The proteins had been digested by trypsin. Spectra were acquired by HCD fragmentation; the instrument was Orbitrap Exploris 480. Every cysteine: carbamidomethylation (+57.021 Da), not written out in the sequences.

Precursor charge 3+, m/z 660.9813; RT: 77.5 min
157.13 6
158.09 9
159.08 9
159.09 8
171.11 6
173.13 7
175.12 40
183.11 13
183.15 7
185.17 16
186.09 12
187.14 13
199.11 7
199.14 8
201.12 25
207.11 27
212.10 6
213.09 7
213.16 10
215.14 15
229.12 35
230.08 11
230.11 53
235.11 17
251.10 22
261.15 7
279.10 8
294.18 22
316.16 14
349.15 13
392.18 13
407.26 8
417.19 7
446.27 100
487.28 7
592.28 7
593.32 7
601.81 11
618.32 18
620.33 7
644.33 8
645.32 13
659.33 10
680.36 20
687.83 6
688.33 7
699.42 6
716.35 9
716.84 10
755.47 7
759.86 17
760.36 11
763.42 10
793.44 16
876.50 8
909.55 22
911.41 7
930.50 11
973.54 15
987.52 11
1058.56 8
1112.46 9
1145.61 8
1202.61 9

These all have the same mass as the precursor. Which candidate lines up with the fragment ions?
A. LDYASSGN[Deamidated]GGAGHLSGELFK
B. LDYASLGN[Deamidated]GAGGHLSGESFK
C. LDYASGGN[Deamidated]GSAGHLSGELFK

Option C.

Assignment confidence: 98%
Matched peaks:
  201.12 a2
  229.12 b2
  230.08 GGN[Deamidated] internal
  294.18 y2
  392.18 b3
  407.26 y3
  593.32 y5
  601.81 y12^2
  659.33 y13^2
  680.36 y6
  687.83 y14^2
  688.33 y14^2 iso1
  716.35 y15^2
  759.86 y16^2
  793.44 y7
  930.50 y8
  987.52 y9
  1058.56 y10
  1145.61 y11
  1202.61 y12